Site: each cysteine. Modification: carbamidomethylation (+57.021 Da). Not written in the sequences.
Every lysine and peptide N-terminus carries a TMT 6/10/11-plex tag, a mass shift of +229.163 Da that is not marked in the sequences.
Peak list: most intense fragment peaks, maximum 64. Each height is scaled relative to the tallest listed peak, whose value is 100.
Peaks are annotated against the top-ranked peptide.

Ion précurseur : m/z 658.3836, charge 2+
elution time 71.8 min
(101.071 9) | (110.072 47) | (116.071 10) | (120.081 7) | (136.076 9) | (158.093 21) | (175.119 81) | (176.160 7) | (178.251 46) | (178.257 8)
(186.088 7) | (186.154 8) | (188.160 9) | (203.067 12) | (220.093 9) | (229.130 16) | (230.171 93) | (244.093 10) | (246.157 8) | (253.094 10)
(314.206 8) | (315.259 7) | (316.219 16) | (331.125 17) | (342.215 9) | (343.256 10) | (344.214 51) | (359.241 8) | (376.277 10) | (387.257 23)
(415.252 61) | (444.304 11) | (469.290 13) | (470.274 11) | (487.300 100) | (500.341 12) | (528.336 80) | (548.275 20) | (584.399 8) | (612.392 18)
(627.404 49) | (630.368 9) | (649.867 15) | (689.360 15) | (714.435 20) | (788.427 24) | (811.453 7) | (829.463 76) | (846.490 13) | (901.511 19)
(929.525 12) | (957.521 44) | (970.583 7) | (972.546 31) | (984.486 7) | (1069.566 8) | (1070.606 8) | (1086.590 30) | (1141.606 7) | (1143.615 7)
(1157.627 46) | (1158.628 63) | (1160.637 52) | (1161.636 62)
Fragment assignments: 175.119: y1; 246.157: y2; 359.241: y3; 487.300: y4; 689.360: y6; 788.427: y7; 901.511: y8; 972.546: y9; 344.214: b1; 415.252: b2; 528.336: b3; 627.404: b4; 714.435: b5; 829.463: b6; 957.521: b7; 1070.606: b8; 158.093: y1-NH3; 229.130: y2-NH3; 342.215: y3-NH3; 469.290: y4-H2O; 470.274: y4-NH3; 811.453: b6-H2O; 316.219: a1; 387.257: a2; 500.341: a3; 929.525: a7; 649.867: prec-NH3^2; 203.067: internal SD; 244.093: internal DQ; 331.125: internal SDQ; 101.071: Imm-Q; 230.171: tag ion
Putative peptide: NALVSDQLAR - 0.99
Formula: C53[13C]4H99N16[15N]O18 | Calculated monoisotopic mass: 1314.7459 Da | Precursor error: +5.2 ppm | Explained intensity: 63% | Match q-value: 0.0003 | Protein match: DEAD/DEAH box helicase domain protein (Dhaf_0631, B8FV51) | Position in protein: 162-171 | Neutral mass: 1314.753 Da | Stretches of unproven order: none

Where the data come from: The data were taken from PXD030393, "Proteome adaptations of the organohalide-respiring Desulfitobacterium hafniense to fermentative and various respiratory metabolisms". The origin of the sample is Desulfitobacterium hafniense DCB-2. The protease here was trypsin. Fragment spectra were generated by HCD and measured on Orbitrap Fusion Lumos.